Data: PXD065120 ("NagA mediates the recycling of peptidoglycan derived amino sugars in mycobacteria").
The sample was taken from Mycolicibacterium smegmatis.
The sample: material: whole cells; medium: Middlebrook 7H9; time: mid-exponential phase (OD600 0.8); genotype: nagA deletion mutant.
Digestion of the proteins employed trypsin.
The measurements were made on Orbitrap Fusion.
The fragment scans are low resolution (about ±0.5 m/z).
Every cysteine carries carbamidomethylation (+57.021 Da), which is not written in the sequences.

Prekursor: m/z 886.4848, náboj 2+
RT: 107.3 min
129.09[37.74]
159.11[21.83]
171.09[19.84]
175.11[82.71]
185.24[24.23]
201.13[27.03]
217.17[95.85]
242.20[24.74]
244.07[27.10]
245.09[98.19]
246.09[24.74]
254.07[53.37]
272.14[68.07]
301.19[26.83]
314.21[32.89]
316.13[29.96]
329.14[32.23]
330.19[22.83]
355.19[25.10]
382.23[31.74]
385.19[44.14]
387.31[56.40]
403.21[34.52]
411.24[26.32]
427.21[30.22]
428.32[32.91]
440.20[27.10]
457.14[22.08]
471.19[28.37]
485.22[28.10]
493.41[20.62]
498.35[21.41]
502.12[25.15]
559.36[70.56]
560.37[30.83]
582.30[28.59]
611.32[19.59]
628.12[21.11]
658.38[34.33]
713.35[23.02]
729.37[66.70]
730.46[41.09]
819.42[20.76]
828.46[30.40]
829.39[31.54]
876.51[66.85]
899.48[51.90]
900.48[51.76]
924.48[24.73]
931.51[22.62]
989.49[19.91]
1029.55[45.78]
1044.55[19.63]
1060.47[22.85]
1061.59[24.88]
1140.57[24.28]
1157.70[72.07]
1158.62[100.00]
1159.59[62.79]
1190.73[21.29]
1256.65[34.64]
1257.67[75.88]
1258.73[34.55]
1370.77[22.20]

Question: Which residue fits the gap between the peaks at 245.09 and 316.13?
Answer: With a residue mass of 71.04, alanine (A) matches the gap of 71.04.

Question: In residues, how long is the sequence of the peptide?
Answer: 17 residues.

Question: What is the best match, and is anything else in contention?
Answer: MLASLVEEAVAVGDLVR
Confidence: high, 99%

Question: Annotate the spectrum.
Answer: 175.11 [y1], 387.31 [y3], 559.36 [y5], 658.38 [y6], 729.37 [y7], 828.46 [y8], 899.48 [y9], 1157.70 [y11], 1256.65 [y12], 245.09 [b2], 316.13 [b3], 403.21 [b4], 485.22 [y4-NH3], 1140.57 [y11-NH3], 385.19 [b4-H2O], 498.35 [b5-H2O], 217.17 [a2], 560.37 [y5 iso1], 730.46 [y7 iso1]